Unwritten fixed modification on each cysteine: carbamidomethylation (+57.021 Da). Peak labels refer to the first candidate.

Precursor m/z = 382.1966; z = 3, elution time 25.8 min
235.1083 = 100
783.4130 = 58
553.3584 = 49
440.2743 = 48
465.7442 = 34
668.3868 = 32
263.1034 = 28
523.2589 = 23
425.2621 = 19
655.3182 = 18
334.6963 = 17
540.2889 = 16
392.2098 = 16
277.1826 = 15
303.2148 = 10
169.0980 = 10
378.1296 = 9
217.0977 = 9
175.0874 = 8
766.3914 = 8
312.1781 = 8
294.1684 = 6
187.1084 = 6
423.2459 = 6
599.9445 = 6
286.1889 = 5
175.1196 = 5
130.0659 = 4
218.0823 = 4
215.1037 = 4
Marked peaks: 303.2148 -> y2 +RK, 440.2743 -> y3 +H, 553.3584 -> y4 +I, 277.1826 -> y4²⁺, 668.3868 -> y5 +D, 334.6963 -> y5²⁺, 783.4130 -> y6 +D, 392.2098 -> y6²⁺, 465.7442 -> y7²⁺ +F, 523.2589 -> y8²⁺ +D, 215.1037 -> b2 +VD, 286.1889 -> y2-NH3, 423.2459 -> y3-NH3, 766.3914 -> y6-NH3, 187.1084 -> a2, 235.1083 -> internal DF-CO, 263.1034 -> internal DF, 294.1684 -> internal HR, 378.1296 -> internal DFD
Assignment: VDFDDIHRK
How sure: almost certain, 99%
Formula: C50H77N15O16
Calculated monoisotopic mass: 1143.5673 Da
Error: +0.6 ppm
Stretches of unproven order: R8-K9

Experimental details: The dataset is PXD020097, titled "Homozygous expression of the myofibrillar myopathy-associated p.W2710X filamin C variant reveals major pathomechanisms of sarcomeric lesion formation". Species of origin: Mus musculus. Digestion was done with trypsin. Which instrument? Q Exactive.